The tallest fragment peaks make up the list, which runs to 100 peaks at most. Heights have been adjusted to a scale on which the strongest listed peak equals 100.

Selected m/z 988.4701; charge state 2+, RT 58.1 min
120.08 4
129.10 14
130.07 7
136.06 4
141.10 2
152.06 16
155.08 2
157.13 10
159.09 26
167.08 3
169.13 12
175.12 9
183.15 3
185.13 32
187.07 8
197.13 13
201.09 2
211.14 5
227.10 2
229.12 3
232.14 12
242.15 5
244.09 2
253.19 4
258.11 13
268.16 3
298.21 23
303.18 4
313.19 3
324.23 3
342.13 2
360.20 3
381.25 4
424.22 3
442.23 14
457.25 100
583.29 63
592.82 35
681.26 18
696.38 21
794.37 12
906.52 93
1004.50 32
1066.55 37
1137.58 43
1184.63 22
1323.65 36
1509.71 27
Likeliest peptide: LALAGEGEAC(+57.02)PLLGS(+79.97)PGAGR
Estimated confidence: 0.99
Also possible: none
Mods: carbamidomethylation on C10 and phosphorylation on S15
Chemical formula: C80H135N24O30PS
Monoisotopic mass: 1974.9234 Da
Error: +1.1 ppm
Intensity explained: 75%
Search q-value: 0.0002
Source protein: Interleukin-17 receptor A (IL17RA, Q96F46)
Neutral mass: 1974.926 Da
Order not fixed by the main ion series: L1-A2, A4-C10, P11-L13, G14-S15
Peak labels: 155.08 PG internal, 157.13 a2, 175.12 y1, 183.15 PL-CO internal, 185.13 b2, 187.07 GE internal, 201.09 EA internal, 211.14 PL internal, 232.14 y2, 242.15 LAG internal, 244.09 GEG internal, 258.11 AGE internal, 298.21 b3, 303.18 y3, 313.19 ALAG internal, 324.23 PLL internal, 360.20 y4, 381.25 PLLG internal, 457.25 y5, 583.29 y7-H3PO4, 681.26 y7, 696.38 y8-H3PO4, 906.52 y10-H3PO4, 1004.50 y10, 1066.55 y11-H3PO4, 1137.58 y12-H3PO4, 1323.65 y14-H3PO4, 1509.71 y16-H3PO4

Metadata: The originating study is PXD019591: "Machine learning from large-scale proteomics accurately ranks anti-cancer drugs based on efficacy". The origin of the sample is Homo sapiens. Conditions of this sample: material: cancer cell line. Enzyme used for proteolysis: trypsin. The data come from Q Exactive Plus.